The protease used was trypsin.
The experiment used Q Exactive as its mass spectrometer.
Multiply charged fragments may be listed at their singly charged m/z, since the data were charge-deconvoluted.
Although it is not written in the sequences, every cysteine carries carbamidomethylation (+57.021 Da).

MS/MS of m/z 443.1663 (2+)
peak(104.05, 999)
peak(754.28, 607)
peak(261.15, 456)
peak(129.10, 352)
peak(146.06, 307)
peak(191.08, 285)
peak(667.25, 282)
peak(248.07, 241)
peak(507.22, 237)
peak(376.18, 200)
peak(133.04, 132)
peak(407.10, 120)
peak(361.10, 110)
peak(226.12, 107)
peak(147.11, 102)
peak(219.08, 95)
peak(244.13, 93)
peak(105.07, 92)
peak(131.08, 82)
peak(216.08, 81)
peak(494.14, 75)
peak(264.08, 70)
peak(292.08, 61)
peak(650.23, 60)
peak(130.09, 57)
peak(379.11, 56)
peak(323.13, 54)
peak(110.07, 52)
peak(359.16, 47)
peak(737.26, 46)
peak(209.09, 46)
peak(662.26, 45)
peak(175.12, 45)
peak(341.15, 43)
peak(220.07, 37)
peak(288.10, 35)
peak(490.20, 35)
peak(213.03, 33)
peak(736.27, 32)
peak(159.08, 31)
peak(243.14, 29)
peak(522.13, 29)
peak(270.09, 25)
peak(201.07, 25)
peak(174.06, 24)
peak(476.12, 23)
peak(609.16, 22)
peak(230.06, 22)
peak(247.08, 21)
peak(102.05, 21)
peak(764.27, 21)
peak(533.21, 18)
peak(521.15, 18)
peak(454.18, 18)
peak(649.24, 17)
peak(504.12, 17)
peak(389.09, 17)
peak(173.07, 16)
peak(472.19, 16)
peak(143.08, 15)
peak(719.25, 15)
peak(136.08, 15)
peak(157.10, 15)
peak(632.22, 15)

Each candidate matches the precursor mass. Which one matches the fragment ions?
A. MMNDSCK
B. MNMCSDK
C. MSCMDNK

Which one? C, MSCMDNK.

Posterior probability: 99%
What each peak is: y1 147.11, y2 261.15, y3 376.18, y4 507.22, y5 667.25, y6 754.28, b2 219.08, b3 379.11, y1-18 129.10, y1-17 130.09, y2-18 243.14, y2-17 244.13, y3-17 359.16, y4-17 490.20, y5-18 649.24, y5-17 650.23, y6-18 736.27, y6-17 737.26, b2-18 201.07, b3-18 361.10, a2 191.08, SC-28 internal 220.07, SC-18 internal 230.06, MD internal 247.08, SC internal 248.07, CM-28 internal 264.08, CM internal 292.08, CMD internal 407.10, SCMD internal 494.14, CMDN internal 521.15, imm. M 104.05, imm. C(cam) 133.04